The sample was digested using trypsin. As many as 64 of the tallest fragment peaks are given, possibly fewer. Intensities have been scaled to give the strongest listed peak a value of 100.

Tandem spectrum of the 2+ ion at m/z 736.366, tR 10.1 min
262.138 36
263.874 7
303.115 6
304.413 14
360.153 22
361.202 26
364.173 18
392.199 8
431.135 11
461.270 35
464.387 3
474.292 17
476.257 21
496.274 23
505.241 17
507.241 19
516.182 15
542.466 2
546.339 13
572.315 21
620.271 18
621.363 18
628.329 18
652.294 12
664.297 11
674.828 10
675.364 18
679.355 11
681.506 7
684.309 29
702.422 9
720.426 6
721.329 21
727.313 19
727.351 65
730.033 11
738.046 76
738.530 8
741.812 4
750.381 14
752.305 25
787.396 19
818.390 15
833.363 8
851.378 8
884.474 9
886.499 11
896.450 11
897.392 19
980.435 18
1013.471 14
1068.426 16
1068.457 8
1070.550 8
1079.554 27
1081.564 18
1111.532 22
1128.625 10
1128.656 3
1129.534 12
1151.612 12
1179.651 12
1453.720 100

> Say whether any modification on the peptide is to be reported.
No, nothing to report.

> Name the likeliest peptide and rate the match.
ESEDKYVFLVDK
Match confidence: 99%
Close rivals: none

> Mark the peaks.
parent-H2O++ = 727.351, y2 = 262.138, y3 = 361.202, b6 = 752.305, b9 = 1111.532, y10++ = 628.329, y5 = 621.363, b8-H2O = 980.435, y4 = 474.292, y6-H2O = 702.422, b7 = 851.378, b7-H2O = 833.363, y6 = 720.426